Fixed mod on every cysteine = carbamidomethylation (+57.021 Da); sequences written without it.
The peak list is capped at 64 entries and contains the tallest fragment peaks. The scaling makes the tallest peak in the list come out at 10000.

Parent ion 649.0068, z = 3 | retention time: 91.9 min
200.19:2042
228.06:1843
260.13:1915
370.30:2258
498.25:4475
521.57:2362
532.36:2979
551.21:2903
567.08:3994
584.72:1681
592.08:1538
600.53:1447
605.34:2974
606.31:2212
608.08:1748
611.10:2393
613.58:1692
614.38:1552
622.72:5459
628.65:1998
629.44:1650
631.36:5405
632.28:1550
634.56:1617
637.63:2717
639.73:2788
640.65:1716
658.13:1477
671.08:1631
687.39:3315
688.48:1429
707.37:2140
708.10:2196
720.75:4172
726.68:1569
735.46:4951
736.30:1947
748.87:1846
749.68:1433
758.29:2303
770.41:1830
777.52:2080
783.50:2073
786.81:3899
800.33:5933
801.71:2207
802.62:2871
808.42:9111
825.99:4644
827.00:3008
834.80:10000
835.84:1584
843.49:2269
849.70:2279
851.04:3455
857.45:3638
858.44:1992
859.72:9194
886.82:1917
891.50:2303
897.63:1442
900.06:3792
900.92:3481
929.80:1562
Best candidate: NLDYVATSIHEAVTK[Carbamyl]IQ 85%
Chemical formula: C85H137N23O29 | Calculated monoisotopic mass: 1943.9953 Da | Error: +1.7 ppm | Share of listed intensity explained: 30% | Bonds covered: 10 of 16 | Stretches of unproven order: N1-L2, D3-Y4, A6-T7, S8-E11
Interpreted peaks:
ion	m/z
y15^2	859.72
b11^2	622.72
y5	631.36
y13^2	720.75
b16^2	900.06
y4	532.36
b5	605.34
b14^2	758.29
b15^2	843.49
b13^2	707.37
b7	777.52
a2	200.19
y2	260.13
b2	228.06
y10^2	584.72
y12^2	671.08
y5 M+1	632.28
b12^2	658.13

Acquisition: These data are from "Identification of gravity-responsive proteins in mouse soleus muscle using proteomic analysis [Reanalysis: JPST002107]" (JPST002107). The sample comes from Mus musculus. Peptides were produced with trypsin as the protease. Acquired on LTQ Orbitrap Elite with CID. The fragment scans are low resolution (about ±0.5 m/z).